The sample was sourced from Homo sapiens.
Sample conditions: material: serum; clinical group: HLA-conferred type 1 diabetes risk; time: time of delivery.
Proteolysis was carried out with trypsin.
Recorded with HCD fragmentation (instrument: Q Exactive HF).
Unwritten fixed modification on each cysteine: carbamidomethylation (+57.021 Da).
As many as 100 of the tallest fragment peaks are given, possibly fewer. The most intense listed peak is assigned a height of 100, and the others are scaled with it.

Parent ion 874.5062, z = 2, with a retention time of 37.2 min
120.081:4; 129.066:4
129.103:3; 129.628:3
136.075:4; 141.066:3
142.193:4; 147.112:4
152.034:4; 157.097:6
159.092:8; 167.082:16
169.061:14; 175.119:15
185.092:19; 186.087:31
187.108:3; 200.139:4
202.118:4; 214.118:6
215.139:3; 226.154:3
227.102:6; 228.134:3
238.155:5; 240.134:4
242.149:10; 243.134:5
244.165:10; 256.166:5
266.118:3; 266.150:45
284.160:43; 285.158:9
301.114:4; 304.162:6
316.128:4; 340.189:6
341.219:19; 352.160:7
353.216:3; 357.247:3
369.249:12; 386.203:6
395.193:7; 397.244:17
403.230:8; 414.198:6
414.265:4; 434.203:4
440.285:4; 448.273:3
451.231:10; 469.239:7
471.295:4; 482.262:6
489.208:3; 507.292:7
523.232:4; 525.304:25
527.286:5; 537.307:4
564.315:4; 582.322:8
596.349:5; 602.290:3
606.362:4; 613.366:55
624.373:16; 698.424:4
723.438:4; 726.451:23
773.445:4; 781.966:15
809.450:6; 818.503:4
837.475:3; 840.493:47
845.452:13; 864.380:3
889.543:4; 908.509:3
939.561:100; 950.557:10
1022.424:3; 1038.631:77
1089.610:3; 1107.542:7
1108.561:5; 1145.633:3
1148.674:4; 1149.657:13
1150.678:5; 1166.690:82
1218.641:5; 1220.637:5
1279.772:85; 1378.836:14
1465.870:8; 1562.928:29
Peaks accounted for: {"int(PS-CO)": 157.097, "int(PS-H2O)": 167.082, "b2-NH3": 169.061, "y1": 175.119, "int(PS)": 185.092, "b2": 186.087, "int(SV)": 187.108, "int(QV-CO)": 200.139, "int(VN)": 214.118, "int(QV)": 228.134, "int(LQ)": 242.149, "int(PSV-H2O)": 266.150, "int(PSV)": 284.160, "y2": 304.162, "int(VLQ)": 341.219, "b4-H2O": 352.160, "y3-NH3": 386.203, "int(PSVL)": 397.244, "y3": 403.230, "int(VLQV)": 440.285, "b5-H2O": 451.231, "b5": 469.239, "int(PSVLQ)": 525.304, "b6-H2O": 564.315, "b6": 582.322, "y5": 613.366, "int(PSVLQV)": 624.373, "y6": 726.451, "y14-NH3²⁺": 773.445, "y14²⁺": 781.966, "b8": 809.450, "y15-NH3²⁺": 837.475, "y7": 840.493, "y8": 939.561, "y9": 1038.631, "y10-H2O": 1148.674, "y10-NH3": 1149.657, "y10": 1166.690, "y11": 1279.772, "y12": 1378.836, "y13": 1465.870, "y14": 1562.928}
Ranked matches:
- GQPSVLQVVNLPIVER: confident
Mods: none
Elemental formula: C78H134N22O23
Theoretical neutral mass: 1746.9992 Da
Precursor mass error: -0.8 ppm
Cleavages seen: 13 of 15